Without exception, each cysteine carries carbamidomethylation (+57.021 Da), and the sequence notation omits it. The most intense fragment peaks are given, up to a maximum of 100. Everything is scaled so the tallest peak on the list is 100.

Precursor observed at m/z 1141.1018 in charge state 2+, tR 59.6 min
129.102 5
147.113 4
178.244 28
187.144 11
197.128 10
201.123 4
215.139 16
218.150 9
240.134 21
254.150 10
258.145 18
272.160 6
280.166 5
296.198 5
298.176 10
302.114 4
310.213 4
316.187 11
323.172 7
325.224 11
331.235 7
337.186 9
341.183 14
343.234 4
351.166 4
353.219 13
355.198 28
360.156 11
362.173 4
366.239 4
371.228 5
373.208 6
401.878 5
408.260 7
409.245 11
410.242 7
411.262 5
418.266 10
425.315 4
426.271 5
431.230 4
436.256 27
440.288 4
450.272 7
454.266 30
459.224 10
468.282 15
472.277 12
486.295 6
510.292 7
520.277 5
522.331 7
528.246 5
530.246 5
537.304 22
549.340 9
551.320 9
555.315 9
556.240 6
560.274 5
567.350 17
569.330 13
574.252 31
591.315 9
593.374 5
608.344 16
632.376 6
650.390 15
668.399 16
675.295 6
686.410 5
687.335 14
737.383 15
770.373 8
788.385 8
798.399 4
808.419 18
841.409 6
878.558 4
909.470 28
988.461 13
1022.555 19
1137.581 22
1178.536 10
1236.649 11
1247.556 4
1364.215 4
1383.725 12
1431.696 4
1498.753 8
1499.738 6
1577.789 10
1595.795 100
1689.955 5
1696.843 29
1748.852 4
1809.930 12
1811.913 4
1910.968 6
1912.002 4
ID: VGTLTLTPDFVDITAEW[Trp->Kynurenin]SIAK (0.90)
Modifications: oxidation to kynurenine on W17; Calculated monoisotopic mass: 2280.1889 Da; Mass error: +0.1 ppm; Share of listed intensity explained: 59%; Bonds covered: 18 of 20
Ions assigned: 147.113 (y1) | 218.150 (y2) | 331.235 (y3) | 418.266 (y4) | 608.344 (y5) | 737.383 (y6) | 808.419 (y7) | 909.470 (y8) | 1022.555 (y9) | 1137.581 (y10) | 1236.649 (y11) | 1383.725 (y12) | 1498.753 (y13) | 1595.795 (y14) | 798.399 (y14^2+) | 1696.843 (y15) | 1809.930 (y16) | 1910.968 (y17) | 258.145 (b3) | 371.228 (b4) | 472.277 (b5) | 686.410 (b7) | 201.123 (y2-NH3) | 591.315 (y5-NH3) | 1577.789 (y14-H2O) | 240.134 (b3-H2O) | 353.219 (b4-H2O) | 454.266 (b5-H2O) | 567.350 (b6-H2O) | 668.399 (b7-H2O) | 129.102 (a2) | 343.234 (a4) | 187.144 (int(TL-CO)) | 197.128 (int(TL-H2O)) | 215.139 (int(TL)) | 254.150 (int(GTL-H2O)) | 272.160 (int(GTL)) | 298.176 (int(TLT-H2O)) | 316.187 (int(TLT)) | 360.156 (int(PDF)) | 362.173 (int(DFV)) | 373.208 (int(GTLT)) | 459.224 (int(PDFV)) | 574.252 (int(PDFVD)) | 687.335 (int(PDFVDI))

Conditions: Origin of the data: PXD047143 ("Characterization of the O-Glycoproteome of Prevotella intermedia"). The biological material was derived from Prevotella intermedia ATCC 25611 = DSM 20706. Sample conditions: strain: ATCC 25611. The digest was prepared with trypsin. Tandem mass spectra were obtained on Orbitrap Fusion Lumos.